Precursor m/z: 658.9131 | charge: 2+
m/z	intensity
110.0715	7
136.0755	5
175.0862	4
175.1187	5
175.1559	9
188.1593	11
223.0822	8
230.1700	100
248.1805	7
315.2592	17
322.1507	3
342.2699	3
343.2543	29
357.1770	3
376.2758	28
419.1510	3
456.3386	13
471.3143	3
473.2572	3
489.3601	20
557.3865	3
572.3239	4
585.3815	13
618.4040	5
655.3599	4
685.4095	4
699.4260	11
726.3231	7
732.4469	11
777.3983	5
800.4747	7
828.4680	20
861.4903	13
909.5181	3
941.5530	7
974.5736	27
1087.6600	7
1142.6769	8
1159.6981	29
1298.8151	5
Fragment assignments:
mz,ion
376.2758,y1 +K(tmt)
489.3601,y2 +L
618.4040,y3 +E
732.4469,y4 +N
861.4903,y5 +E
974.5736,y6 +I
343.2543,b1 +(tmt)-I
456.3386,b2 +I
585.3815,b3 +E
699.4260,b4 +N
828.4680,b5 +E
941.5530,b6 +L
315.2592,a1
557.3865,a3
800.4747,a5
357.1770,internal IEN
230.1700,tag ion
Likeliest peptide: (tmt)-IIENELK(tmt) (0.98)
Modified residues: a TMT 6/10/11-plex tag on the N-terminus and a TMT 6/10/11-plex tag on K7
Chemical formula: C54[13C]8H107N11[15N]2O17
Precursor error: -0.0 ppm
Share of listed intensity explained: 69%
Cleavages seen: 6 of 6
Order not shown by the fragments: none

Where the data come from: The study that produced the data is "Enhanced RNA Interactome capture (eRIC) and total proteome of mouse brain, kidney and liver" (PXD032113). Taxonomy: Mus musculus. Organ cryosections UV-crosslinked (254 nm) or not, lysed, poly(A) RNPs captured on LNA2.T beads and RNase-eluted; SP3 digestion, TMT10plex labelling, high-pH fractionation; nano-LC C18 on Orbitrap Fusion Lumos, positive DDA. The sample was digested using trypsin. Recorded on Orbitrap Fusion Lumos.